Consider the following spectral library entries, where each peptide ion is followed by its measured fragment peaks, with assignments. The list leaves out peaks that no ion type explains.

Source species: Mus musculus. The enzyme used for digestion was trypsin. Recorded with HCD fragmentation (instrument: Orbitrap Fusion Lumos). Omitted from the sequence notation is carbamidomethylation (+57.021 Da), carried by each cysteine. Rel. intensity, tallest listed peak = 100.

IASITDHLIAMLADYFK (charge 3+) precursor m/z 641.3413
157.13 57 a2
185.13 54 b2
294.18 38 y2
572.27 30 y4
643.31 58 y5
738.38 32 b7
756.39 34 y6
851.45 31 b8
869.44 60 y15²⁺
869.94 70 y15²⁺ isotope
904.97 63 y16²⁺
905.47 100 y16²⁺ isotope
958.47 47 y8
1071.55 56 y9
Confidence in the match: 99%

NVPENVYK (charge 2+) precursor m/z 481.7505
102.05 3 imm E
129.10 23 y1-H2O
130.09 7 y1-NH3
136.08 7 imm Y
147.11 9 y1
169.13 2 int VP-CO
186.12 100 a2
197.13 5 int VP
199.11 3 int PE-CO
214.12 18 b2
227.10 4 int PE
244.09 3 int EN
310.18 7 y2
341.15 21 int PEN
375.19 31 y6²⁺
409.25 3 y3
412.22 16 a4
440.21 22 b4
523.29 10 y4
603.28 7 int PENVY
652.33 7 y5
749.38 91 y6
Confidence in the match: 99%

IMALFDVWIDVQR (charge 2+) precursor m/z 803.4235
159.09 29 imm W
175.12 21 y1
217.14 40 a2
245.13 44 b2
316.17 67 b3
376.19 14 int LFD
402.25 15 y3
447.22 16 int ALFD
630.35 22 y5
816.43 80 y6
915.51 53 y7
1030.53 83 y8
1177.59 100 y9
1290.68 38 y10
1361.72 49 y11
Confidence in the match: 99%

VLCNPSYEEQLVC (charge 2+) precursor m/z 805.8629
136.08 5 imm Y
179.05 100 y1
185.16 9 a2
213.16 7 b2
241.08 4 int EE-H2O
258.11 7 int EQ
259.09 3 int EE
275.08 8 int CN
278.12 46 y2
373.19 7 b3
387.15 5 int EEQ
391.20 6 y3
477.20 5 int PSYE
487.23 14 b4
500.24 4 int EEQL
606.24 7 int PSYEE
653.31 3 b6-H2O
671.32 6 b6
734.30 18 int PSYEEQ
817.35 4 b7-NH3
834.38 12 b7
945.41 3 b8-H2O
963.42 14 b8
1074.46 3 b9-H2O
1092.47 12 b9
1202.52 4 b10-H2O
1203.51 6 b10-NH3
1220.53 38 b10
1315.60 4 b11-H2O
1316.58 6 b11-NH3
1333.61 16 b11
Confidence in the match: 99%

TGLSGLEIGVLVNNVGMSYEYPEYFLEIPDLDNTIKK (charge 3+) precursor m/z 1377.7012
227.10 6 int PE
275.21 4 y2
341.18 4 b4-H2O
387.19 4 int SGLE
390.17 8 int EYP
398.20 5 b5-H2O
416.21 7 b5
501.30 8 a6
511.29 9 b6-H2O
529.30 11 b6
537.23 5 int PEYF
603.38 9 y5
630.34 6 a7
640.33 14 b7-H2O
658.34 23 b7
718.41 6 y6
743.43 4 a8
753.41 9 b8-H2O
771.42 17 b8
773.43 5 y13²⁺
779.36 10 int PEYFLE
828.44 7 b9
831.49 10 y7
899.52 5 a10
909.50 6 b10-H2O
927.51 16 b10
968.01 14 y16²⁺
1022.59 5 b11-H2O
1040.60 9 b11
1043.57 100 y9
1049.54 5 y17²⁺
1139.66 8 b12
1156.66 17 y10
1285.70 13 y11
1333.14 4 y22²⁺
1333.64 9 y22²⁺ isotope
1398.78 9 y12
1399.79 10 y12 isotope
1466.83 7 b15
1496.72 7 y25²⁺
1497.22 16 y25²⁺ isotope
1545.85 8 y13
1602.80 4 y27²⁺
1680.83 10 y29²⁺
1681.34 29 y29²⁺ isotope
1708.91 6 y14
1935.00 15 y16
Confidence in the match: 99%